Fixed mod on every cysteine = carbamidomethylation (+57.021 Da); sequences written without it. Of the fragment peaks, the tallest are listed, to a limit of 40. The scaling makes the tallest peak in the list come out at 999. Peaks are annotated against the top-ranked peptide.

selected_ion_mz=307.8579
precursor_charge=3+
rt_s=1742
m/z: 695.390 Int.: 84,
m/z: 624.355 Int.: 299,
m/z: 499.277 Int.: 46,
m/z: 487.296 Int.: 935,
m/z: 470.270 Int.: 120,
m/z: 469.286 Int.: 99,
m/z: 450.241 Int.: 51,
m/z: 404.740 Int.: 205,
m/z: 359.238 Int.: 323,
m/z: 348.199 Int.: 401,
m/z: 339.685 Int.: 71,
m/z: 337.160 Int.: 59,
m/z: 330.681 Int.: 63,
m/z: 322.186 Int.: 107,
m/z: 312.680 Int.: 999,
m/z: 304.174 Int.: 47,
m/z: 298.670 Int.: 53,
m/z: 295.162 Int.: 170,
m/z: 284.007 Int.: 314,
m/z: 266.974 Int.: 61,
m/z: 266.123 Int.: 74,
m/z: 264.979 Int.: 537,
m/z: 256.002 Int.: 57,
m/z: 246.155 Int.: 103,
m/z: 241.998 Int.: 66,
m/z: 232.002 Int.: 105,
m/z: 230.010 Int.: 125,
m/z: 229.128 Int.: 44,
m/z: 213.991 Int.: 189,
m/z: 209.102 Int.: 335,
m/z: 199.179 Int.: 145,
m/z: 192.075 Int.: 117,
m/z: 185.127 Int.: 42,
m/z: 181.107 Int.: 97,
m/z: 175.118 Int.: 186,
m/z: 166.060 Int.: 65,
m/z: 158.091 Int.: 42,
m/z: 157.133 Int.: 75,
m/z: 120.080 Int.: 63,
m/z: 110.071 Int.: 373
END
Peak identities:
- 312.680: y5++
- 487.296: y4
- 348.199: y6++
- 110.071: H immonium
- 209.102: internal AH
- 359.238: y3
- 624.355: y5
- 404.740: y7++
- 175.118: y1
- 199.179: a2
- 470.270: y4-NH3
- 322.186: internal LAH
- 246.155: y2
- 469.286: y4-H2O
- 181.107: internal AH-CO
- 695.390: y6
- 157.133: internal LA-CO
- 266.123: internal HQ
- 339.685: y6-NH3++
- 337.160: internal AHQ
- 450.241: internal LAHQ
- 229.128: y2-NH3
- 185.127: internal LA
- 158.091: y1-NH3
Peptide matches:
  ILAHQLAR (0.99)
Modified residues: none; Chemical formula: C41H72N14O10; Mass error: -4.0 ppm; Bonds covered: 7 of 7; Precursor neutral mass: 920.552 Da

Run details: The sample is from Homo sapiens. The technique used to fragment the peptides was HCD.